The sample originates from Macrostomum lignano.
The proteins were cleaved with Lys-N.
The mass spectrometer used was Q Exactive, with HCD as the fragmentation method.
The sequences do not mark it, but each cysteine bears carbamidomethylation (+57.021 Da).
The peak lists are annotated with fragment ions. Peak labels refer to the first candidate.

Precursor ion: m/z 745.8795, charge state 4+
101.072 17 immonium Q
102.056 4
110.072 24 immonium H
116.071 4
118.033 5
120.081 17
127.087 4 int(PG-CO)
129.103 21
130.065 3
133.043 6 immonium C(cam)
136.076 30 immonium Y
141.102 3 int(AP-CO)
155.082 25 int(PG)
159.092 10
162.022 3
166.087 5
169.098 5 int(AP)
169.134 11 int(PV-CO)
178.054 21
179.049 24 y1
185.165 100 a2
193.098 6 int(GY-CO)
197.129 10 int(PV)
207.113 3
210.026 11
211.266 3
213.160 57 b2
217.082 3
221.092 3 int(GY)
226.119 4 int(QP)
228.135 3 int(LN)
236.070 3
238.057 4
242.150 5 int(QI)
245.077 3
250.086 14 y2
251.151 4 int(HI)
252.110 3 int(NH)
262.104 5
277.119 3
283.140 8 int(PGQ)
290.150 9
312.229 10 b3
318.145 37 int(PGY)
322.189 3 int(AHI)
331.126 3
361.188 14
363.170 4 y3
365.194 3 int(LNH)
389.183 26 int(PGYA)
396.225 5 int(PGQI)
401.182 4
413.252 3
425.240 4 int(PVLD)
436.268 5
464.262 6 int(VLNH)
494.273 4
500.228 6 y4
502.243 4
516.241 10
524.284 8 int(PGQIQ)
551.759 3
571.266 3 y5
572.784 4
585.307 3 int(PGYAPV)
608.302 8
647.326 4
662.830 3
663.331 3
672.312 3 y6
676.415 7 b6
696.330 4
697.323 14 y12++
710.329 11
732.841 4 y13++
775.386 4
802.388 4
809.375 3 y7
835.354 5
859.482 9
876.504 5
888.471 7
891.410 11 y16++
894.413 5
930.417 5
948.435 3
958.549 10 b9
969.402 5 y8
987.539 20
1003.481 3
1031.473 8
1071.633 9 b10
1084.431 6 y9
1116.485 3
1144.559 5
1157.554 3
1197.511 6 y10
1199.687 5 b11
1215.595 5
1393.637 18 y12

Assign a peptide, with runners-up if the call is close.
1. VIVLNHPGQIQPGYAPVLDCHTAHIAC (confidence 99%)